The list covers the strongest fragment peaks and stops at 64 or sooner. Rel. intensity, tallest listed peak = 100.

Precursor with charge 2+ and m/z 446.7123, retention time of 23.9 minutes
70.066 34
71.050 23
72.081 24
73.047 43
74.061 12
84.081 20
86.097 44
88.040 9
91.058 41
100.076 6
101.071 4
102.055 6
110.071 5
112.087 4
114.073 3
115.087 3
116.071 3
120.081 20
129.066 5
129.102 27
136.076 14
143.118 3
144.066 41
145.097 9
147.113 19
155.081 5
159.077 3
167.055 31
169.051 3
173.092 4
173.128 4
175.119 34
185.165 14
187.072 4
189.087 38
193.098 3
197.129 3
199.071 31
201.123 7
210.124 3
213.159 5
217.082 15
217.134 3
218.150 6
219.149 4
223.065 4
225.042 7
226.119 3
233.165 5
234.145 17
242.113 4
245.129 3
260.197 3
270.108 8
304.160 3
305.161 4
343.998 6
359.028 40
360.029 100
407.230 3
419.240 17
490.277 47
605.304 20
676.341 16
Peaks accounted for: 70.066 imm(P) | 74.061 imm(T) | 88.040 a1 | 112.087 imm(R-17) | 120.081 imm(F) | 175.119 y1 | 189.087 a2 | 199.071 b2-18 | 217.082 b2 | 270.108 b3-18 | 305.161 y2-17 | 419.240 y3 | 490.277 y4 | 605.304 y5 | 676.341 y6
Best candidate: DTADAPFR - 99%
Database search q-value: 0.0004

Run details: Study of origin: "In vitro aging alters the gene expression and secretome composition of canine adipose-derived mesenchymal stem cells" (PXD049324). Source species: Canis lupus familiaris. Sample conditions: strain: adipose-derived mesenchymal stem cells; material: secretome (conditioned culture medium); health: healthy donor; medium: serum-free DMEM low glucose, 48 h; extract: TCA/deoxycholate protein precipitation, trypsin digest. The proteins had been digested by trypsin. What were the spectra measured on? Q Exactive Plus.